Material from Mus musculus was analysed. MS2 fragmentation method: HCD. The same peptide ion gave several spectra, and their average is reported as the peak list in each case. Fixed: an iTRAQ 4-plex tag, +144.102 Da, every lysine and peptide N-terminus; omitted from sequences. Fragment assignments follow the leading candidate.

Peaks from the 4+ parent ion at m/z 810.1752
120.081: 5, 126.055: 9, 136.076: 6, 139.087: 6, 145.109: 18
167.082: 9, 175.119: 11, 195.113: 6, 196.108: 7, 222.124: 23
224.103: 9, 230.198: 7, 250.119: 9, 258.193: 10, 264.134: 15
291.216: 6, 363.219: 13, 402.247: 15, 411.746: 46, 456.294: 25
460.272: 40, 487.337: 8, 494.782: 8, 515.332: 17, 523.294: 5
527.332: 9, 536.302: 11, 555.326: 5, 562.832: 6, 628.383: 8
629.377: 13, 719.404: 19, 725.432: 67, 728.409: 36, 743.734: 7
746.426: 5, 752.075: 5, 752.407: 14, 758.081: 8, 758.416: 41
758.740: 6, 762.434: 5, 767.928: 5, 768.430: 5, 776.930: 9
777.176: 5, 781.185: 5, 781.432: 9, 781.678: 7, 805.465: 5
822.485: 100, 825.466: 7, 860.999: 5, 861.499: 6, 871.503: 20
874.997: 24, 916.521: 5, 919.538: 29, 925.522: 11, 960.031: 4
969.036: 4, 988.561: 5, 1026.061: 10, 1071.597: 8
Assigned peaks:
m/z 120.081: F immonium
m/z 145.109: whole tag
m/z 175.119: y1
m/z 195.113: int PP
m/z 230.198: a1
m/z 258.193: b1
m/z 363.219: y7(2+)
m/z 402.247: b3
m/z 411.746: y8(2+)
m/z 456.294: y4
m/z 460.272: y9(2+)
m/z 487.337: a4
m/z 494.782: y10-98(2+)
m/z 515.332: b4
m/z 527.332: y5
m/z 562.832: b9(2+)
m/z 628.383: y6
m/z 629.377: b5
m/z 719.404: b12-18(2+)
m/z 725.432: y7
m/z 728.409: b12(2+)
m/z 758.416: b6
m/z 767.928: b13-18(2+)
m/z 768.430: b13-18(2+) M+1
m/z 776.930: b13(2+)
m/z 805.465: y8-17
m/z 822.485: y8
m/z 825.466: b14(2+)
m/z 871.503: b7
m/z 874.997: b15(2+)
m/z 916.521: b16-18(2+)
m/z 919.538: y9
m/z 925.522: b16(2+)
m/z 960.031: b17-18(2+)
m/z 969.036: b17(2+)
m/z 988.561: y10-98
m/z 1026.061: b18(2+)
Best match: LSGINEIPRPFSPPVTSNTS(ph)PPPTAPLAR - 98%
Modifications: phosphorylation on S20; Calculated mass: 3236.6717 Da; Bonds covered: 21 of 28; Source protein: F-BAR domain only protein 2 (Fcho2, Q3UQN2); Position in protein: 476-504; Protein's organism: Mus musculus